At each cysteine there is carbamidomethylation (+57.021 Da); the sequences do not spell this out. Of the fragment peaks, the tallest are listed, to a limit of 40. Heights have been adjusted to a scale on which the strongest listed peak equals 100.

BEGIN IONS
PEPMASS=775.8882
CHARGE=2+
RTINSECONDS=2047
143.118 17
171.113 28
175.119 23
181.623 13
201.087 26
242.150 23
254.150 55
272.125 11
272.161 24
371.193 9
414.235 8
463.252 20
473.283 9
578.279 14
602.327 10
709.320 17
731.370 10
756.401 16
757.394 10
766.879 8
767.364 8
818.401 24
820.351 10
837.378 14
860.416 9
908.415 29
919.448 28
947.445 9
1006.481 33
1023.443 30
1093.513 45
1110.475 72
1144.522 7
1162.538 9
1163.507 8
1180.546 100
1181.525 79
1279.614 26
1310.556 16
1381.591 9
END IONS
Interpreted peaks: y1 175.119 | y4 473.283 | y5 602.327 | y6 731.370 | y7 818.401 | y8 919.448 | y9 1006.481 | y10 1093.513 | y11 1180.546 | y12 1279.614 | b3 272.161 | y11-H2O 1162.538 | b3-H2O 254.150 | precursor-H2O++ 766.879 | internal EA 201.087
Putative peptide: GTIVSSSTSEEAQVR
Assignment confidence: 0.98
Theoretical neutral mass: 1549.7584 Da; Mass error: +2.2 ppm; Intensity explained: 47%; Cleavages seen: 10 of 14; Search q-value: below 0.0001; Measured neutral mass: 1549.762 Da; Order not fixed by the main ion series: G1-I3, A12-V14

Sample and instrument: Biological source: Cricetulus griseus. enzyme=trypsin. The instrument in this experiment was Orbitrap Eclipse; ions were fragmented by HCD.